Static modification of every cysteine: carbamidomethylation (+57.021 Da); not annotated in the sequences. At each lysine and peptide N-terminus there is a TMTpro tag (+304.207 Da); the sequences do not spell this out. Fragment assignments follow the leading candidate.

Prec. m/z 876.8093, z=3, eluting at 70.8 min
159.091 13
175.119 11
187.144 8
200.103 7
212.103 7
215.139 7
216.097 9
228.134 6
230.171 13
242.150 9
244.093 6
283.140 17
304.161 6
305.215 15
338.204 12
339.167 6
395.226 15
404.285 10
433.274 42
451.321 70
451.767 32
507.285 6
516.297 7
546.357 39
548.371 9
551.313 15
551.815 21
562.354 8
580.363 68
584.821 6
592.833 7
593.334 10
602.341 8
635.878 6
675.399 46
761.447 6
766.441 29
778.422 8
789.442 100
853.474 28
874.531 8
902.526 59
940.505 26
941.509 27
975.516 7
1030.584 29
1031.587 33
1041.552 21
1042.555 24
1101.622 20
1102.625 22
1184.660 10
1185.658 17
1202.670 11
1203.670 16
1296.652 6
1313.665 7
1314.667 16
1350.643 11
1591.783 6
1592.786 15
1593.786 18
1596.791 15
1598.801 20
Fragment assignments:
y1 +K	451.321
y2 +E	580.363
y3 +W	766.441
y4 +S	853.474
y5 +S	940.505
y6 +T	1041.552
y9 +GSQ	1313.665
b1 +Q	433.274
b2 +I	546.357
b3 +E	675.399
b4 +N	789.442
b5 +L	902.526
b6 +Q	1030.584
b7 +A	1101.622
b8 +T	1202.670
y2-H2O	562.354
b8-H2O	1184.660
a4	761.447
a5	874.531
internal-TL-CO	187.144
internal-QA	200.103
internal-TL	215.139
internal-SQ	216.097
internal-NL	228.134
internal-LQ	242.150
internal-EN	244.093
immonium W	159.091
intact tag	305.215
y5 iso1	941.509
b6 iso1	1031.587
y6 iso1	1042.555
b7 iso1	1102.625
b8 iso1	1203.670
Sequences that fit:
* QIENLQATLGSQTSSWEK (high, 99%)
Theoretical neutral mass: 2627.4052 Da | Precursor mass error: +0.3 ppm | Matched intensity: 70% | Cleavages seen: 15 of 17 | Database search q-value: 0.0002 | Protein: TATA element modulatory factor (TMF1, P82094) | Species: Homo sapiens

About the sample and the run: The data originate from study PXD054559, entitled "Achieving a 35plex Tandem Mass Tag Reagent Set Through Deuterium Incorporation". Species of origin: Homo sapiens. The sample: material: cells. Digestion: trypsin. Fragmentation technique: HCD.